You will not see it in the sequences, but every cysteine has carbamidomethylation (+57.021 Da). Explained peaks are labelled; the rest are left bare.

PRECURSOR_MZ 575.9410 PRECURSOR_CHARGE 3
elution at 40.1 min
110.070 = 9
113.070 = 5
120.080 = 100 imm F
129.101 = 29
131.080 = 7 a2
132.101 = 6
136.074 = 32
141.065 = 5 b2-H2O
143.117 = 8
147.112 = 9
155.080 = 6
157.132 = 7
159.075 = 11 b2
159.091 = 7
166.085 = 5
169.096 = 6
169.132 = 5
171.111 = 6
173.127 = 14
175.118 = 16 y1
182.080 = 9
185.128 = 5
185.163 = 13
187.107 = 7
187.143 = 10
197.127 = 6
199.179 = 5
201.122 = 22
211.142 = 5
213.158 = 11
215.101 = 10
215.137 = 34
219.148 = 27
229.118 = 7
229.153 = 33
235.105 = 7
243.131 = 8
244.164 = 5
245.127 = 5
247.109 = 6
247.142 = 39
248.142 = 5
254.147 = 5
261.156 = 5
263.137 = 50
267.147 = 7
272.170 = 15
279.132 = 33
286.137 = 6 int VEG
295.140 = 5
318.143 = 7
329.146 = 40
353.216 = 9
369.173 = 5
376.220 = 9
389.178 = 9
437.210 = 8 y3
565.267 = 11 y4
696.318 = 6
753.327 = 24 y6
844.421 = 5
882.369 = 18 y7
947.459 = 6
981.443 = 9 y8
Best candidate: GTDTTIGVVEGMQFDR (99%)
Modifications: none | Molecular formula: C72H116N20O27S | Calculated mass: 1724.8039 Da | Intensity explained: 25% | Cleavages seen: 7 of 15 | Precursor neutral mass: 1724.801 Da | Stretches of unproven order: G1-T2, D3-V8, G11-M12, F14-D15

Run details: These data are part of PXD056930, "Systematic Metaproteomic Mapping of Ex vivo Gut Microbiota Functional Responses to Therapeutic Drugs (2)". The sample: organism: human gut metagenome; material: feces (ex vivo cultured gut microbiota). The proteins underwent trypsin digestion. Instrument: Orbitrap Exploris 480; fragmentation: HCD.